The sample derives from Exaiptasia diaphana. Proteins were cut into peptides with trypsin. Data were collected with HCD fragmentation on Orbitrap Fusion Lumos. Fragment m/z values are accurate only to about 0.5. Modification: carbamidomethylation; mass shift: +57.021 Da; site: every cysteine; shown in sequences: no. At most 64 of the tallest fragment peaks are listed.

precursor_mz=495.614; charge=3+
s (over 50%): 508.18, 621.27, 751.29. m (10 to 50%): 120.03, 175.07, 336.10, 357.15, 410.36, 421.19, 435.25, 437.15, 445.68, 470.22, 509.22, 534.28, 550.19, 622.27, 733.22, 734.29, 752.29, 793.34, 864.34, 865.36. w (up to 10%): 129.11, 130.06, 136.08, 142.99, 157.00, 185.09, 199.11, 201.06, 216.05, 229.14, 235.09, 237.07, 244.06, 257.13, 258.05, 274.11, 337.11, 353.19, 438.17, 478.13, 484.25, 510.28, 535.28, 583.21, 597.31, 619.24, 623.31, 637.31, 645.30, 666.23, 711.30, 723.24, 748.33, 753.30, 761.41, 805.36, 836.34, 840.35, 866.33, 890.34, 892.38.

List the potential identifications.
VVHVDSNILAYVR
ID confidence: secure

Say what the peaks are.
136.08 [imm. Y], 157.00 [y(1)-H2O], 175.07 [y(1)], 199.11 [b(2)], 257.13 [y(2)-NH3], 274.11 [y(2)], 336.10 [b(3)], 435.25 [b(4)], 437.15 [y(3)], 438.17 [y(3) isotope], 508.18 [y(4)], 509.22 [y(4) isotope], 550.19 [b(5)], 597.31 [b(11)-H2O(2+)], 619.24 [b(6)-H2O], 621.27 [y(5)], 622.27 [y(5) isotope], 637.31 [b(6)], 733.22 [b(7)-H2O], 751.29 [b(7)], 752.29 [b(7) isotope], 864.34 [b(8)], 865.36 [b(8) isotope]

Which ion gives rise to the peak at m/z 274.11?
Ion y(2) is the peak at m/z 274.11: the last 2 residues (VR), charge 1+.

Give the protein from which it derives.
Glycosyl hydrolase family 13 catalytic domain-containing protein (A0A913XXK1), residues 460 to 472.

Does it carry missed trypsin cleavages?
No, none.